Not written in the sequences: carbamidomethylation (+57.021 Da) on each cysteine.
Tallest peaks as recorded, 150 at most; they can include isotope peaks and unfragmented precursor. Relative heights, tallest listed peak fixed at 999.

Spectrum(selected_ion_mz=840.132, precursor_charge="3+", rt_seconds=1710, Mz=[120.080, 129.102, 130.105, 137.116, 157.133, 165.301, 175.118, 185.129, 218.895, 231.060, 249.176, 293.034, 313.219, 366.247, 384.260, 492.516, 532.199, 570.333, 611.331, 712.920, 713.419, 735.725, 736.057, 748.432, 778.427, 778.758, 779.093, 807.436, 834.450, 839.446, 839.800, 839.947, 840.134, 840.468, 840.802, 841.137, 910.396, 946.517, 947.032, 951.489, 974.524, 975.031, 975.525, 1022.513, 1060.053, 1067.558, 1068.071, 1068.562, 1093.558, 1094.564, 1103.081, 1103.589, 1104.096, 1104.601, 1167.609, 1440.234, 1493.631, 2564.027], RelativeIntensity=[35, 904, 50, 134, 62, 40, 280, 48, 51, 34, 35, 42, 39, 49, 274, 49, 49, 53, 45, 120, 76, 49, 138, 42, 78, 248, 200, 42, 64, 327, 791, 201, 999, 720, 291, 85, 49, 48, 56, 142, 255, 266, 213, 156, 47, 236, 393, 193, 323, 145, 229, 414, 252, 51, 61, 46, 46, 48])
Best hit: ALKAWGGKKENLKAAQEEYVKR at M+1
Chance of being right: 0.90
Formula: C113H185N33O32 | Bond coverage: 9 of 21 | Protein's organism: Homo sapiens | Precursor neutral mass: 2517.374 Da (M+1 peak) | Residues the ladder does not order: A1-L2, G6-L12, Q16-K21
Fragment assignments:
| m/z | ion |
|---|---|
| 175.118 | y1+ |
| 951.489 | y7+ |
| 1022.513 | y8+ |
| 1093.558 | y9+ |
| 611.331 | y10++ |
| 974.524 | y17++ |
| 1067.558 | y18++ |
| 1103.081 | y19++ |
| 735.725 | y19+++ |
| 778.427 | y20+++ |
| 185.129 | b2+ |
| 313.219 | b3+ |
| 384.260 | b4+ |
| 570.333 | b5+ |
| 712.920 | b13++ |
| 748.432 | b14++ |
| 366.247 | b4-H2O+ |
| 157.133 | a2+ |
| 839.800 | p+++ |
| 713.419 | b13++ M+1 |
| 736.057 | y19+++ M+1 |
| 778.758 | y20+++ M+1 |
| 779.093 | y20+++ M+2 |
| 840.134 | p+++ M+1 |
| 840.468 | p+++ M+2 |
| 840.802 | p+++ M+3 |
| 975.031 | y17++ M+1 |
| 975.525 | y17++ M+2 |
| 1094.564 | y9+ M+1 |
| 1103.589 | y19++ M+1 |
| 1104.096 | y19++ M+2 |
| 1104.601 | y19++ M+3 |

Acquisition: The sample was prepared from Homo sapiens. Sample details: material: cell lysate; method: SILAC, Q Exactive; silac pair: MCF-10A vs MCF-7. Which fragmentation method? HCD.